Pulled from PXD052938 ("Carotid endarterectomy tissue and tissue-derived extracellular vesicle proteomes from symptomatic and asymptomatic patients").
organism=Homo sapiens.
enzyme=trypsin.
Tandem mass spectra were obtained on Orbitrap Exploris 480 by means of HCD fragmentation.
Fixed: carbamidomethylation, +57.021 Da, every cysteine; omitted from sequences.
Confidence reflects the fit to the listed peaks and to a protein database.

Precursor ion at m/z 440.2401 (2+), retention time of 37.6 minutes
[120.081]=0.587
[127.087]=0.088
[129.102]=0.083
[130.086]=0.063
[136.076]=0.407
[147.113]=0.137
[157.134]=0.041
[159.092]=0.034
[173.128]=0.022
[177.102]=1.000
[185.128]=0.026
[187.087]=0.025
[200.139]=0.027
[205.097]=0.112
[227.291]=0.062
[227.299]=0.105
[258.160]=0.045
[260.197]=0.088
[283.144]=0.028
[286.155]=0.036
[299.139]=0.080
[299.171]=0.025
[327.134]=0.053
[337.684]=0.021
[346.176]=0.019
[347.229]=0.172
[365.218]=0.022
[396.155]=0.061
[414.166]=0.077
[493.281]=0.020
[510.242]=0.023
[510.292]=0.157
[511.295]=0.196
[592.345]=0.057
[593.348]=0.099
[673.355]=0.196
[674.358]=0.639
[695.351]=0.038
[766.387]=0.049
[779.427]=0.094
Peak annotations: 120.081: immonium F | 129.102: y_1-H2O+ | 130.086: y_1-NH3+ | 147.113: y_1+ | 157.134: a_2+ | 159.092: immonium W | 185.128: b_2+ | 695.351: y_5+ | 766.387: y_6+
Leading candidate: IATFWNK [strong]
Mods: none
Formula: C43H62N10O10
Precursor error: +0.7 ppm
Share of listed intensity explained: 21%
Backbone bonds with an ion: 3 of 6
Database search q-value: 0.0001
Measured neutral mass: 878.466 Da